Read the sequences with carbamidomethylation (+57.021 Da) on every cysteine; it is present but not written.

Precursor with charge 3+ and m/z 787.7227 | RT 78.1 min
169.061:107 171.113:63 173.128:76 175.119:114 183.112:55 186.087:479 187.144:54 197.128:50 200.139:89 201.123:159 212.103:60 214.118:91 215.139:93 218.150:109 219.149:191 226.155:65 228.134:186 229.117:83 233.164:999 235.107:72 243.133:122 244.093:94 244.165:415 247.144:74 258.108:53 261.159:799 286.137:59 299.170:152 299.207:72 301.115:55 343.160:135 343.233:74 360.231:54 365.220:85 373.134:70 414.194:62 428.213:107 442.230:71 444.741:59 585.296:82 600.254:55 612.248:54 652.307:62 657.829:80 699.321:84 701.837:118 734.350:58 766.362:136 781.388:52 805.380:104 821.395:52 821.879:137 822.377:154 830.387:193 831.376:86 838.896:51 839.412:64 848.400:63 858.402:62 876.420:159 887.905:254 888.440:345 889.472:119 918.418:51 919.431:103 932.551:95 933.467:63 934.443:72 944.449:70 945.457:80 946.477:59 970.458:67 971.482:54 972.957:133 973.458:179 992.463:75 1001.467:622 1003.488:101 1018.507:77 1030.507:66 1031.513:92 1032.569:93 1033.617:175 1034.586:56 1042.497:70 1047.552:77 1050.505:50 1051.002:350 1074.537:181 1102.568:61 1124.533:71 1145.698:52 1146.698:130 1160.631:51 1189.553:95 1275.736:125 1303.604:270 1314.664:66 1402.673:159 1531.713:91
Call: IFVGGLDQEVNDADFRGYFAK (firm, 99%)
Modifications: none; Formula: C108H157N27O33; Matched intensity: 57%; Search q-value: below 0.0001; Source protein: RNA-binding protein, putative (Esi_0208_0011, D7FQT7); Organism: Ectocarpus siliculosus; Measured neutral mass: 2360.146 Da; Order not shown by the fragments: F15-R16, G17-Y18, A20-K21
Identified fragments: a2 = 233.164, b2 = 261.159, y18++ = 1001.467, y19++ = 1051.002, y11 = 1303.604, y15++ = 887.905, y14++ = 830.387, internal FV-CO = 219.149, internal GGL = 228.134, y9 = 1074.537, y17++ isotope = 973.458, y2-NH3 = 201.123, y12 = 1402.673, y14-NH3++ isotope = 822.377, y14-NH3++ = 821.879, y13++ = 766.362, internal EVN = 343.160, y17++ = 972.957, y12++ = 701.837, y2 = 218.150, y8 = 1003.488, y10 = 1189.553, internal DQ = 244.093, internal VN = 214.118, y13 = 1531.713, y2-H2O = 200.139, y3 = 365.220, internal LD = 229.117, y5 = 585.296, y18-H2O++ = 992.463, internal FV = 247.144, y20++ = 1124.533, internal DQE = 373.134, y19-NH3++ = 1042.497, y16++ = 944.449, internal GL = 171.113, y11++ = 652.307, internal GLDQ = 414.194, internal GLD = 286.137, y7++ = 444.741, internal NDA = 301.115, y3++ = 183.112, b3 = 360.231, internal QE = 258.108, y14-H2O++ = 821.395
Likely interfering peptide: GQIEITTQVFLVPK, charge 2, m/z 786.95; its peaks: b2 = 186.087, y2 = 244.165, b3 = 299.170, y3 = 343.233, b4 = 428.213, y10 = 1145.698

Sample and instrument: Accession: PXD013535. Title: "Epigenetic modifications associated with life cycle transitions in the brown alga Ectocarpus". The sample was taken from Ectocarpus siliculosus. The sample: strain: Ec32; material: histones from isolated nuclei; extract: acid-extracted histones, SDS-PAGE gel band, protease digest. enzyme=trypsin. Recorded with HCD fragmentation (instrument: Q Exactive HF-X).